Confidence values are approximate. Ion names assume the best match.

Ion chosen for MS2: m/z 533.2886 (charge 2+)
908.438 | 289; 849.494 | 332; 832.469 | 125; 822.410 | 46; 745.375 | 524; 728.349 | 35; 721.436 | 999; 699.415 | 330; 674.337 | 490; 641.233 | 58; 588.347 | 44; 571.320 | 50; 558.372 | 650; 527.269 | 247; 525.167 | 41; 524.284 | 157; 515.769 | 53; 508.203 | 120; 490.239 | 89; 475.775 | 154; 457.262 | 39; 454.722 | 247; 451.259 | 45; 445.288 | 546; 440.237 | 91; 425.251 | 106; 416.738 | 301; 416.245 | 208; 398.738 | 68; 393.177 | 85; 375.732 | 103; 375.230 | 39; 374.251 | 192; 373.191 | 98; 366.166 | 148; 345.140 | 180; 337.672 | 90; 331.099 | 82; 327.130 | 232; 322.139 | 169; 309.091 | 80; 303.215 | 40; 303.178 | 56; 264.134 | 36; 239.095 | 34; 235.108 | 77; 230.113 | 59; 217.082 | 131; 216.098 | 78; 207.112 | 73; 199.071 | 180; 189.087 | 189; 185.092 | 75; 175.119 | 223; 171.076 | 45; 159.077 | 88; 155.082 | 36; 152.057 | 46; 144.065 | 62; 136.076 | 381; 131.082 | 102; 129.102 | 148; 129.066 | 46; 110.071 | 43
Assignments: 136.076 imm(Y), 175.119 y1, 189.087 a2, 199.071 b2-H2O, 217.082 b2, 230.113 int. TQ, 303.215 y2, 327.130 b3-H2O, 345.140 b3, 374.251 y3, 393.177 int. TQY, 416.738 y7-NH3++, 425.251 y7++, 445.288 y4, 475.775 y8++, 508.203 b4, 524.284 precursor-H2O++, 558.372 y5, 721.436 y6, 832.469 y7-NH3, 849.494 y7
ID: DTQYLAAKR, firm, 99%
Modified residues: none
Intensity explained: 53%
Backbone bonds with an ion: 8 of 8
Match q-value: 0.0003
Protein match: Beta-Ala-His dipeptidase (CNDP1, Q96KN2)
Species: Homo sapiens

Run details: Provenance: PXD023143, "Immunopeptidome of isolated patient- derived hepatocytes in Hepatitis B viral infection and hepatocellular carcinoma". Organism(s): Homo sapiens. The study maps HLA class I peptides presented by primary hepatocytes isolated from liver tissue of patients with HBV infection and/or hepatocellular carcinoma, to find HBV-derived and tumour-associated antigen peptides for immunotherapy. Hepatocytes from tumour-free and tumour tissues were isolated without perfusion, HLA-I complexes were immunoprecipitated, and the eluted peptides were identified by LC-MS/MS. Sample conditions: extract: HLA-I bound peptides (immunoprecipitation). The spectra come from peptides that were not subjected to protease digestion. MS2 spectra: HCD, acquired on Orbitrap Fusion Lumos.